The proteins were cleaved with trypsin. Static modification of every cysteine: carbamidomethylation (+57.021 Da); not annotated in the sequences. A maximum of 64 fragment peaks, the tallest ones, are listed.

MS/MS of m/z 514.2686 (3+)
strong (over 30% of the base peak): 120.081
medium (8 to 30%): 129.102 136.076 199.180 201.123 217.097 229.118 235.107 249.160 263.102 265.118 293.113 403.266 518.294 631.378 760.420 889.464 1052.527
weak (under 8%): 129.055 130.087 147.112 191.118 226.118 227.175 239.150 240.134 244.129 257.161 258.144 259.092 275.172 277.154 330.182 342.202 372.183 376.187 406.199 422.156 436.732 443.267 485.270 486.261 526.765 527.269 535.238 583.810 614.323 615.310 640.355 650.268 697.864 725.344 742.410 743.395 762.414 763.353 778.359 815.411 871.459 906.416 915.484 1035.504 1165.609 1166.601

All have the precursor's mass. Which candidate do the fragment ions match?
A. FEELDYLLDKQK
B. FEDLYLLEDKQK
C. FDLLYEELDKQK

Chosen: C (FDLLYEELDKQK). Matched b and y ions stand at 5 for A, 5 for B and 12 for C.

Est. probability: 99%
Fragment ions: 120.08 imm F; 129.10 y1-H2O; 130.09 y1-NH3; 136.08 imm Y; 147.11 y1; 199.18 int(LL-CO); 201.12 int(DL-CO); 227.18 int(LL); 229.12 int(DL); 235.11 a2; 244.13 int(DK); 249.16 int(LY-CO); 257.16 y2-H2O; 258.14 y2-NH3; 259.09 int(EE); 263.10 b2; 265.12 int(YE-CO); 275.17 y2; 277.15 int(LY); 293.11 int(YE); 342.20 int(DLL); 376.19 b3; 403.27 y3; 406.20 int(LYE); 422.16 int(YEE); 485.27 int(LDKQ); 518.29 y4; 526.77 y8^2; 535.24 int(LYEE); 631.38 y5; 742.41 y6-H2O; 743.40 y6-NH3; 760.42 y6; 871.46 y7-H2O; 889.46 y7; 1035.50 y8-NH3; 1052.53 y8; 1165.61 y9